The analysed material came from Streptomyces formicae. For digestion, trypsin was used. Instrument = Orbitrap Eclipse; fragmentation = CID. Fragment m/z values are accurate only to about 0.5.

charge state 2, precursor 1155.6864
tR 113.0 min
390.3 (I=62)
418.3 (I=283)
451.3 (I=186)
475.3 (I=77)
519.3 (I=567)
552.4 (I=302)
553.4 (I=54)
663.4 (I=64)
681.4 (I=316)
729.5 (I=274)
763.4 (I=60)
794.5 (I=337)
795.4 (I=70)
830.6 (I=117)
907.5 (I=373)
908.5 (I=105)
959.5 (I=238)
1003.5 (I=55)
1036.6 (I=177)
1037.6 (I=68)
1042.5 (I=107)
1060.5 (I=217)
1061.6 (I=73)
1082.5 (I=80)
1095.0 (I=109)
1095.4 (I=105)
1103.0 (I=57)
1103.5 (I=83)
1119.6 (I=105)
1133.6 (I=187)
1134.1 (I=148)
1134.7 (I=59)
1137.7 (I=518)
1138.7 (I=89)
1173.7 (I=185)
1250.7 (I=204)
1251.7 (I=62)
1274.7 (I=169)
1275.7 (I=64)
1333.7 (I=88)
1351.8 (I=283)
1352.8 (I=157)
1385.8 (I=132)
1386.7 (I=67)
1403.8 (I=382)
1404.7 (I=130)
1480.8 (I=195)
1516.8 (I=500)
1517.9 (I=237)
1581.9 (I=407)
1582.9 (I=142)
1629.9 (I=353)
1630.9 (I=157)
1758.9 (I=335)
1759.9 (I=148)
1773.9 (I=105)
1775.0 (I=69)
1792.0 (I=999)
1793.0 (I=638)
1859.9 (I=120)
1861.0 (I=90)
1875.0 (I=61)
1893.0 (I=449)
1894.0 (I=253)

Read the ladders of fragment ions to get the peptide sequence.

For the precursor at m/z 1155.6864 in charge state 2+, the neutral mass is 2309.358 Da.

The y series goes from the C-terminus, and its starting value is water plus a proton (19.018):
y1 451.3: +432.3 = K(+304.21)
y2 552.4: +101.1 = T
y3 681.4: +129.0 = E
y4 794.5: +113.1 = L/I
y5 907.5: +113.0 = L/I
y6 1036.6: +129.1 = E
y7 1137.7: +101.1 = T
y8 1250.7: +113.0 = L/I
y9 1351.8: +101.1 = T
y10 1480.8: +129.0 = E
y11 1581.9: +101.1 = T
y13 1792.0: +210.1 = a mass that would fit L/I + P
y14 1893.0: +101.0 = T
The whole peptide (MH+) lies 417.4 above the last y ion, matching L/I with the terminal +304.21

The b series goes from the N-terminus, and its starting value is a proton (1.007):
b1 418.3: +417.3 = L/I with the terminal +304.21
b2 519.3: +101.0 = T
b4 729.5: +210.2 = a mass that would fit L/I + P
b5 830.6: +101.1 = T
b6 959.5: +128.9 = E
b7 1060.5: +101.0 = T
b8 1173.7: +113.2 = L/I
b9 1274.7: +101.0 = T
b10 1403.8: +129.1 = E
b11 1516.8: +113.0 = L/I
b12 1629.9: +113.1 = L/I
b13 1758.9: +129.0 = E
b14 1859.9: +101.0 = T
Last b ion to MH+ minus water: 432.5 = K(+304.21)

Partial sequence: [TMTpro]-LT<210.2>TETLTELLETK[TMTpro]. Any L could be I.

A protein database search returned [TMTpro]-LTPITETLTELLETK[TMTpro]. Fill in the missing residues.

Gap 210.2 -> PI (210.137)
Peptide mass: 2309.359 Da (calculated).

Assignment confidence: firm, 99%
Annotated peaks: 451.3: y1; 552.4: y2; 681.4: y3; 794.5: y4; 907.5: y5; 1036.6: y6; 1137.7: y7; 1250.7: y8; 1351.8: y9; 1480.8: y10; 1581.9: y11; 1792.0: y13; 1893.0: y14; 418.3: b1; 519.3: b2; 729.5: b4; 830.6: b5; 959.5: b6; 1060.5: b7; 1173.7: b8; 1274.7: b9; 1403.8: b10; 1516.8: b11; 1629.9: b12; 1758.9: b13; 1859.9: b14; 663.4: y3-H2O; 1119.6: y7-H2O; 1333.7: y9-H2O; 1773.9: y13-H2O; 1875.0: y14-H2O; 1042.5: b7-H2O; 1385.8: b10-H2O; 390.3: a1; 553.4: y2 M+1; 795.4: y4 M+1; 908.5: y5 M+1; 1037.6: y6 M+1; 1061.6: b7 M+1; 1138.7: y7 M+1; 1251.7: y8 M+1; 1275.7: b9 M+1; 1352.8: y9 M+1; 1386.7: b10-H2O M+1; 1404.7: b10 M+1; 1517.9: b11 M+1; 1582.9: y11 M+1; 1630.9: b12 M+1; 1759.9: b13 M+1; 1793.0: y13 M+1; 1861.0: b14 M+1; 1894.0: y14 M+1